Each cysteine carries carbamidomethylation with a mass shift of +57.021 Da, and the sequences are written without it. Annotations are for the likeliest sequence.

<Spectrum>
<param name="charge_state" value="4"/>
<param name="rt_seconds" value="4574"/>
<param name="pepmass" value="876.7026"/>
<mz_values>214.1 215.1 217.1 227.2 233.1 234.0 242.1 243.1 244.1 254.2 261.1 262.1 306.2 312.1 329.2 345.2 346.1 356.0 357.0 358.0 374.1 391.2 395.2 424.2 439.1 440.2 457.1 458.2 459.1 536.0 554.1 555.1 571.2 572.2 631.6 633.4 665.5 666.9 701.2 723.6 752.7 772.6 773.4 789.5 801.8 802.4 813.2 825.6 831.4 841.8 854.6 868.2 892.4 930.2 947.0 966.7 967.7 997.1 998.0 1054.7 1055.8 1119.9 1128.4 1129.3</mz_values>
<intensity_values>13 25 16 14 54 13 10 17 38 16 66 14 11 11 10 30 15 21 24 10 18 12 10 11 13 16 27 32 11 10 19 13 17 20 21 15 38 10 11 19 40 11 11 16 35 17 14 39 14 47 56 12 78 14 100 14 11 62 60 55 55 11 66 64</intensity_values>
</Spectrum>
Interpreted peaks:
m/z 633.4: y5
m/z 789.5: y6
m/z 395.2: y6++
m/z 666.9: y10++
m/z 723.6: y11++
m/z 841.8: y13++
m/z 947.0: y15++
m/z 631.6: y15+++
m/z 997.1: y16++
m/z 665.5: y16+++
m/z 1054.7: y17++
m/z 1128.4: y18++
m/z 752.7: y18+++
m/z 801.8: y19+++
m/z 854.6: y21+++
m/z 261.1: b2
m/z 374.1: b3
m/z 831.4: b7
m/z 243.1: b2-H2O
m/z 572.2: b5-H2O
m/z 701.2: b6-NH3
m/z 233.1: a2
Rank 1: EMLTDQILSAFFDTPIHVLWNQDRPFLTR
Posterior probability: 0.99
Competing matches: n/a
Molecular formula: C161H243N41O45S; Precursor error: +3.0 ppm; Backbone bonds with an ion: 14 of 28; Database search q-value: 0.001; Protein match: Uncharacterized ABC transporter ATP-binding protein YlmA (ylmA, O31723); Taxon: Bacillus subtilis; Measured neutral mass: 3502.781 Da; Residues whose order the peaks leave open: E1-M2, T4-I7, S9-A10, P15-I16, H17-V18, W20-D23, P25-R29

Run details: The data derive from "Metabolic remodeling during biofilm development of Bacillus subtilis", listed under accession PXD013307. The biological material was derived from Bacillus subtilis subsp. subtilis NCIB 3610 = ATCC 6051 = DSM 10. Sample conditions: strain: NCIB 3610; material: pellicle biofilm cells; time: 28 h. The peptides come from proteins digested with trypsin. MS/MS fragmentation: HCD. Fragment tolerance: 0.5 m/z.